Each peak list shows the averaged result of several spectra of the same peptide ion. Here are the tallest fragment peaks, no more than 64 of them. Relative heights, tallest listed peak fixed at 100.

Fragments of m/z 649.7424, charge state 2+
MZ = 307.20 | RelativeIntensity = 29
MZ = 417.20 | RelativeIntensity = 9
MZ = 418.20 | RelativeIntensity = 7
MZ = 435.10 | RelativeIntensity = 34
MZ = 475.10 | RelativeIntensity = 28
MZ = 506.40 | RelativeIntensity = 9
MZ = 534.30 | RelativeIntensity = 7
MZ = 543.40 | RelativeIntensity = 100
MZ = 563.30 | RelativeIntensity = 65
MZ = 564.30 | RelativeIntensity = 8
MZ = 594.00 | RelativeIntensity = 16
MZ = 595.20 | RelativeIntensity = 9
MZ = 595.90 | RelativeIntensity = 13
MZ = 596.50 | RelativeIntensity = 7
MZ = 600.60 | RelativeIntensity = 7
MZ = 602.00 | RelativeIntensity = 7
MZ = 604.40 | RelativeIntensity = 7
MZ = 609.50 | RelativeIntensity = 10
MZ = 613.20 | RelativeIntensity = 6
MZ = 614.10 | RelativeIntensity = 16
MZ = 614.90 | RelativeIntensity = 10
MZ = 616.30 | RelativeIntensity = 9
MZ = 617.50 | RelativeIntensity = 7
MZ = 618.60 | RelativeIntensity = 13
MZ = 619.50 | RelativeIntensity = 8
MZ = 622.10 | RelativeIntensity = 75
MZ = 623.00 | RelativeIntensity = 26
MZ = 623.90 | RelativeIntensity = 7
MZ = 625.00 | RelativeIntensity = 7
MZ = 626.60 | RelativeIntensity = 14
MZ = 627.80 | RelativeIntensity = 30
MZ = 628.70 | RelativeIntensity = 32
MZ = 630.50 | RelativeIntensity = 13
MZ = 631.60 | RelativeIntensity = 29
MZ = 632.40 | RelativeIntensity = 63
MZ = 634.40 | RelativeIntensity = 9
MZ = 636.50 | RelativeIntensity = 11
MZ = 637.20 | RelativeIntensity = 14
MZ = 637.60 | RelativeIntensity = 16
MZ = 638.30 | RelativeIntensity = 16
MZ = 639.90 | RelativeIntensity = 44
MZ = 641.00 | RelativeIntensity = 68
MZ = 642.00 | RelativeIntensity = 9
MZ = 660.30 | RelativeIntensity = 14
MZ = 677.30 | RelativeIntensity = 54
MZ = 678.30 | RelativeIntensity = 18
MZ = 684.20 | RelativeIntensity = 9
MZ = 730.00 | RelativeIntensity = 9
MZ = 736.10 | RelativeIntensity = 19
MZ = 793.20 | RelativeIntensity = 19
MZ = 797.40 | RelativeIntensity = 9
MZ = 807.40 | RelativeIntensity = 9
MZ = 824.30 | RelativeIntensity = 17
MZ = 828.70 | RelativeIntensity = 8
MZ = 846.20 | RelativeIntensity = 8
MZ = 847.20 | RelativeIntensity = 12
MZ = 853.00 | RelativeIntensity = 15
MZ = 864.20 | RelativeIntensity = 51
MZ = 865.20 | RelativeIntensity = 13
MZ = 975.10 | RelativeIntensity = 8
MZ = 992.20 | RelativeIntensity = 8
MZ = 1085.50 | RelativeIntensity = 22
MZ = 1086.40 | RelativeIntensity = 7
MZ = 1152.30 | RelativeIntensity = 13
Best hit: C(pyrocam)TDDFNGAQC(cam)K
Assignment confidence: 0.99
Alternative assignments: none
Theoretical neutral mass: 1297.4703 Da
Order taken from the database: C1-D4
Assignments:
MZ = 307.20 | RelativeIntensity = 29 | ann = y2
MZ = 417.20 | RelativeIntensity = 9 | ann = y3-H2O
MZ = 418.20 | RelativeIntensity = 7 | ann = ?
MZ = 435.10 | RelativeIntensity = 34 | ann = y3
MZ = 475.10 | RelativeIntensity = 28 | ann = b4
MZ = 506.40 | RelativeIntensity = 9 | ann = ?
MZ = 534.30 | RelativeIntensity = 7 | ann = ?
MZ = 543.40 | RelativeIntensity = 100 | ann = ?
MZ = 563.30 | RelativeIntensity = 65 | ann = y5
MZ = 564.30 | RelativeIntensity = 8 | ann = y5 M+1
MZ = 594.00 | RelativeIntensity = 16 | ann = ?
MZ = 595.20 | RelativeIntensity = 9 | ann = ?
MZ = 595.90 | RelativeIntensity = 13 | ann = ?
MZ = 596.50 | RelativeIntensity = 7 | ann = ?
MZ = 600.60 | RelativeIntensity = 7 | ann = ?
MZ = 602.00 | RelativeIntensity = 7 | ann = ?
MZ = 604.40 | RelativeIntensity = 7 | ann = ?
MZ = 609.50 | RelativeIntensity = 10 | ann = ?
MZ = 613.20 | RelativeIntensity = 6 | ann = ?
MZ = 614.10 | RelativeIntensity = 16 | ann = ?
MZ = 614.90 | RelativeIntensity = 10 | ann = ?
MZ = 616.30 | RelativeIntensity = 9 | ann = ?
MZ = 617.50 | RelativeIntensity = 7 | ann = ?
MZ = 618.60 | RelativeIntensity = 13 | ann = ?
MZ = 619.50 | RelativeIntensity = 8 | ann = ?
MZ = 622.10 | RelativeIntensity = 75 | ann = b5
MZ = 623.00 | RelativeIntensity = 26 | ann = b5 M+1
MZ = 623.90 | RelativeIntensity = 7 | ann = ?
MZ = 625.00 | RelativeIntensity = 7 | ann = ?
MZ = 626.60 | RelativeIntensity = 14 | ann = ?
MZ = 627.80 | RelativeIntensity = 30 | ann = ?
MZ = 628.70 | RelativeIntensity = 32 | ann = ?
MZ = 630.50 | RelativeIntensity = 13 | ann = ?
MZ = 631.60 | RelativeIntensity = 29 | ann = ?
MZ = 632.40 | RelativeIntensity = 63 | ann = ?
MZ = 634.40 | RelativeIntensity = 9 | ann = ?
MZ = 636.50 | RelativeIntensity = 11 | ann = ?
MZ = 637.20 | RelativeIntensity = 14 | ann = ?
MZ = 637.60 | RelativeIntensity = 16 | ann = ?
MZ = 638.30 | RelativeIntensity = 16 | ann = ?
MZ = 639.90 | RelativeIntensity = 44 | ann = ?
MZ = 641.00 | RelativeIntensity = 68 | ann = p-H2O(2+)
MZ = 642.00 | RelativeIntensity = 9 | ann = ?
MZ = 660.30 | RelativeIntensity = 14 | ann = ?
MZ = 677.30 | RelativeIntensity = 54 | ann = y6
MZ = 678.30 | RelativeIntensity = 18 | ann = y6 M+1
MZ = 684.20 | RelativeIntensity = 9 | ann = ?
MZ = 730.00 | RelativeIntensity = 9 | ann = ?
MZ = 736.10 | RelativeIntensity = 19 | ann = b6
MZ = 793.20 | RelativeIntensity = 19 | ann = b7
MZ = 797.40 | RelativeIntensity = 9 | ann = ?
MZ = 807.40 | RelativeIntensity = 9 | ann = ?
MZ = 824.30 | RelativeIntensity = 17 | ann = y7
MZ = 828.70 | RelativeIntensity = 8 | ann = ?
MZ = 846.20 | RelativeIntensity = 8 | ann = b8-H2O
MZ = 847.20 | RelativeIntensity = 12 | ann = b8-NH3
MZ = 853.00 | RelativeIntensity = 15 | ann = ?
MZ = 864.20 | RelativeIntensity = 51 | ann = b8
MZ = 865.20 | RelativeIntensity = 13 | ann = b8 M+1
MZ = 975.10 | RelativeIntensity = 8 | ann = ?
MZ = 992.20 | RelativeIntensity = 8 | ann = b9
MZ = 1085.50 | RelativeIntensity = 22 | ann = ?
MZ = 1086.40 | RelativeIntensity = 7 | ann = ?
MZ = 1152.30 | RelativeIntensity = 13 | ann = b10

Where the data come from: Sample source (organism): Rattus norvegicus. The method of fragmentation was CID. Fragment tolerance: 0.5 m/z.